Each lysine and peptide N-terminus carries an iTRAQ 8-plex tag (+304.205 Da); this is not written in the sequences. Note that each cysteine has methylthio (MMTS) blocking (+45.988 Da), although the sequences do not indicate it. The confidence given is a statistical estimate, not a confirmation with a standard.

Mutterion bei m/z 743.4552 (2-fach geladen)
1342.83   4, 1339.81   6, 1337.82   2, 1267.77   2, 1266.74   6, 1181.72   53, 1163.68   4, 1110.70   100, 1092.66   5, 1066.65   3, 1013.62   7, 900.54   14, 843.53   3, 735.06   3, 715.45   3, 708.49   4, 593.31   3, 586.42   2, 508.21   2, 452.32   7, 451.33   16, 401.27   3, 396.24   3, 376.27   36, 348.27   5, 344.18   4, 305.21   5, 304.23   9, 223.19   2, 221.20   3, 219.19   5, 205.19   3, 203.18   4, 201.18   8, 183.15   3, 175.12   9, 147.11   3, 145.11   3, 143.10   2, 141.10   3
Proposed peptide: APLGQNTVLLR
Confidence in the match: secure
Competing matches: none
Molecular formula: C59[13C]7H116N19[15N]O18; Calculated monoisotopic mass: 1484.8982 Da; Precursor error: -1.6 ppm; Share of listed intensity explained: 66%; Bond coverage: 7 of 10; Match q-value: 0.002; Neutral mass: 1484.896 Da; Stretches of unproven order: N6-V8
Explained peaks:
1342.83   4 "?", 1339.81   6 "?", 1337.82   2 "?", 1267.77   2 "?", 1266.74   6 "?", 1181.72   53 "b9-NH3", 1163.68   4 "?", 1110.70   100 "y10", 1092.66   5 "y10-H2O", 1066.65   3 "?", 1013.62   7 "y9", 900.54   14 "y8", 843.53   3 "y7", 735.06   3 "?", 715.45   3 "y6", 708.49   4 "?", 593.31   3 "?", 586.42   2 "b3", 508.21   2 "?", 452.32   7 "?", 451.33   16 "?", 401.27   3 "y3", 396.24   3 "?", 376.27   36 "b1", 348.27   5 "a1", 344.18   4 "?", 305.21   5 "?", 304.23   9 "?", 223.19   2 "?", 221.20   3 "?", 219.19   5 "?", 205.19   3 "?", 203.18   4 "?", 201.18   8 "?", 183.15   3 "?", 175.12   9 "y1", 147.11   3 "?", 145.11   3 "?", 143.10   2 "?", 141.10   3 "?"

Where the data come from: The sample was taken from Vitis vinifera. Recorded for this sample: strain: 41B embryogenic cell line; material: nuclei of embryogenic suspension cells; medium: half-strength MS medium with glycerol, maltose and naphthoxyacetic acid; extract: NaCl fraction (nucleosolic proteins); itraq mix: wild type (4 channels) and VvMSA-RNAi (4 channels). The proteins underwent trypsin digestion. Run on LTQ Orbitrap Velos. Fragment tolerance: 0.5 m/z.